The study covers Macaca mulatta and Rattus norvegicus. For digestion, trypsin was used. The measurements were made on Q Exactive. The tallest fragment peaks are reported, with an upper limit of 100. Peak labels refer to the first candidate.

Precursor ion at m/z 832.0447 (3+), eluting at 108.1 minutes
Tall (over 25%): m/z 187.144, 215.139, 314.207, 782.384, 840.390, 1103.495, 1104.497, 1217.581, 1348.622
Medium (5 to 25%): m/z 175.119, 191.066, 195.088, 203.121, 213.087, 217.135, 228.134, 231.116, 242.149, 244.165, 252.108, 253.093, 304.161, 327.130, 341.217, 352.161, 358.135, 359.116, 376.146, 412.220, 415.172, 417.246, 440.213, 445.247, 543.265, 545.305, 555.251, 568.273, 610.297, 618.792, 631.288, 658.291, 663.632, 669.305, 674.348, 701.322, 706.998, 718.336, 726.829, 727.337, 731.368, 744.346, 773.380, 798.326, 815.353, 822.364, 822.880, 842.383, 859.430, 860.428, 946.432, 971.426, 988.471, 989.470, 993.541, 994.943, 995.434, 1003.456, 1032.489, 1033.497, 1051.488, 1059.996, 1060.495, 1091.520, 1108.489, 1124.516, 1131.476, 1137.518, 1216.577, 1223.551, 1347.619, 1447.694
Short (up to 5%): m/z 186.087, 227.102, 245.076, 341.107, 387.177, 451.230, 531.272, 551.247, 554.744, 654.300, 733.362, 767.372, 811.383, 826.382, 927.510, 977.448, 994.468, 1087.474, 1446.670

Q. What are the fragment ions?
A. 191.066 (y2) | 376.146 (y4) | 815.353 (y8) | 195.088 (b2) | 252.108 (b3) | 415.172 (b4) | 543.265 (b5) | 842.383 (b8) | 971.426 (b9) | 1108.489 (b10) | 554.744 (b10++) | 618.792 (b11++) | 726.829 (b13++) | 840.390 (b15++) | 946.432 (b17++) | 1003.456 (b18++) | 1059.996 (b19++) | 358.135 (y4-H2O) | 359.116 (y4-NH3) | 798.326 (y8-NH3) | 994.943 (b18-NH3++) | 1051.488 (b19-NH3++) | 387.177 (a4) | 327.130 (int. NPD) | 440.213 (int. DLNP) | 568.273 (int. PDNLQ) | 1060.495 (b19++ M+1)

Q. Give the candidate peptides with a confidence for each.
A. {"HGGYKPSDEHKTDLNPDNLQGGD": "99%"}

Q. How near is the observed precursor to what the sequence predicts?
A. The calculated m/z equals 832.0458; accordingly, the error equals -1.4 ppm.

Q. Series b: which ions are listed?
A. b2, b3, b4, b5, b8, b9, b10, b11, b13, b15, b17, b18 and b19.

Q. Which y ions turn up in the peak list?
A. y2, y4 and y8.

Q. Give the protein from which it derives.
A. Creatine kinase B-type (CKB, A0A5F8ARU4, Macaca mulatta), residues 97 to 119.